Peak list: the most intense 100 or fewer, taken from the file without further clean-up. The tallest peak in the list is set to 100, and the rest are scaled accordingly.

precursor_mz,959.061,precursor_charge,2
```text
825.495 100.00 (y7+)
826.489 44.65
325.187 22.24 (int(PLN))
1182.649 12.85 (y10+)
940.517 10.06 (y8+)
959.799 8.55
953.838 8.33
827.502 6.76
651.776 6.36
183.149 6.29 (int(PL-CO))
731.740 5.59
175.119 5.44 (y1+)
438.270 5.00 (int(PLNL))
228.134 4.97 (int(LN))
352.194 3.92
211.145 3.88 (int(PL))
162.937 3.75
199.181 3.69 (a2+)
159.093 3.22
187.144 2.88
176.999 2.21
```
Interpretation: LLAPLNLEIDPNIQVVR
Certainty: probable
Other candidates: -
PTMs: none; Chemical formula: C87H149N23O25; Theoretical neutral mass: 1916.1095 Da; Backbone bonds with an ion: 4 of 16; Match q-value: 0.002; Neutral mass: 1916.107 Da; Residues whose order the peaks leave open: L1-L7, E8-I9, P11-V16

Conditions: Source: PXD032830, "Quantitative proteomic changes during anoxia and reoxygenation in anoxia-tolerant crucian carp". The sample: organism: Carassius carassius. Cleaved with trypsin. Mass spectrometer used: Q Exactive.